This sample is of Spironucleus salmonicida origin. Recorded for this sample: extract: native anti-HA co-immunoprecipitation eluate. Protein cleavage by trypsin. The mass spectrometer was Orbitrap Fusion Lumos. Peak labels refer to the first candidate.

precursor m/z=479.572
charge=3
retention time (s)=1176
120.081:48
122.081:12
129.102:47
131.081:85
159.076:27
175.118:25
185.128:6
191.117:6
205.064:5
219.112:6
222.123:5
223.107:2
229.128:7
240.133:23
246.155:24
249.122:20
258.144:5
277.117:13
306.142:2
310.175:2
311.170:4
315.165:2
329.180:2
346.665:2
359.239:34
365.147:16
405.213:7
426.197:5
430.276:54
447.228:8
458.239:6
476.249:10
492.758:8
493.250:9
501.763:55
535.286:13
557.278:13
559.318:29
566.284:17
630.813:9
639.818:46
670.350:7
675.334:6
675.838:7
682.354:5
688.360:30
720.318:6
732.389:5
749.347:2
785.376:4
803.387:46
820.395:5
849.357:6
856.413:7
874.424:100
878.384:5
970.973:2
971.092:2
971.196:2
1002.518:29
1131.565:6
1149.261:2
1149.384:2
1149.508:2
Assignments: {"874.42": "y8", "131.08": "a2", "501.76": "y9^2", "430.28": "y4", "120.08": "imm F", "803.39": "y7", "639.82": "y11^2", "359.24": "y3", "688.36": "y6", "559.32": "y5", "1002.52": "y9", "159.08": "b2", "175.12": "y1", "246.16": "y2", "240.13": "int EK-H2O", "249.12": "int FE-CO", "566.28": "y10^2", "277.12": "int FE", "557.28": "y10-H2O^2", "476.25": "int AFEK", "630.81": "y11-H2O^2", "493.25": "y9-NH3^2", "492.76": "y9-H2O^2", "675.84": "y12^2 isotope", "670.35": "y6-H2O", "856.41": "y8-H2O", "405.21": "int FEK", "229.13": "y2-NH3", "191.12": "int AF-CO", "219.11": "int AF", "185.13": "int AL", "675.33": "y12^2", "1131.57": "y10", "878.38": "b8", "258.14": "int EK", "311.17": "int EKA-H2O", "785.38": "y7-H2O", "315.17": "int KAD", "329.18": "int EKA", "749.35": "b7", "306.14": "b3"}
Hits:
1) SAFEKADEEALAR (0.99)
Modified residues: none; Share of listed intensity explained: 84%; Measured neutral mass: 1435.694 Da; Stretches of unproven order: none